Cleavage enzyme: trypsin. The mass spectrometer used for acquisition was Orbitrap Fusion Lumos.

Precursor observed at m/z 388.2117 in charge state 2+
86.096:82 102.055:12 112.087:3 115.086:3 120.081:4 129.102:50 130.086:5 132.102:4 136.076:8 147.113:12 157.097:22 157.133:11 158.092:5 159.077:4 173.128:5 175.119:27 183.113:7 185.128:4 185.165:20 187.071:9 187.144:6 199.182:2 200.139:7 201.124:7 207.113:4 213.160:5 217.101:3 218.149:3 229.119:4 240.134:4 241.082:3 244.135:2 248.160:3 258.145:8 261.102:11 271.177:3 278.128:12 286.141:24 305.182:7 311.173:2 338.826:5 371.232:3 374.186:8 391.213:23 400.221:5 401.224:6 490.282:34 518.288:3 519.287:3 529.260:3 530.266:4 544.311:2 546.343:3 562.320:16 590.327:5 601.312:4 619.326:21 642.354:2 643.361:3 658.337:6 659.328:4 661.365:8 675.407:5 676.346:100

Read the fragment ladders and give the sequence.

Precursor neutral mass is 774.409 Da (m/z 388.2117, charge state 2+).

The y-ion series, read from the C-terminus, with a start of 19.018 (water plus a proton):
y1 175.119: +156.101 = R
y2 278.128: +103.009 = C
y3 391.213: +113.085 = L/I
y4 490.282: +99.069 = V
y5 619.326: +129.044 = E
y6 676.346: +57.020 = G
Gap between the last y ion and the whole peptide (MH+): 99.07 = V

From a start of one proton (1.007), the b ions read from the N-terminal end:
b? 157.097: +156.090 = a gap consistent with R, or G + V
b? 286.141: +129.044 = E

It matches VGEVICR, which is 774.406 Da by calculation. Telling L from I takes more than these masses.

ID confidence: very strong
Peak identities:
- 86.096: immonium L/I
- 102.055: immonium E
- 112.087: immonium R-NH3
- 129.102: a2
- 157.097: b2
- 158.092: y1-NH3
- 159.077: int(GE-CO)
- 175.119: y1
- 185.165: int(VI-CO)
- 187.071: int(GE)
- 201.124: int(EV-CO)
- 213.160: int(VI)
- 217.101: int(IC)
- 229.119: int(EV)
- 258.145: a3
- 261.102: y2-NH3
- 278.128: y2
- 286.141: b3
- 374.186: y3-NH3
- 391.213: y3
- 490.282: y4
- 619.326: y5
- 658.337: y6-H2O
- 676.346: y6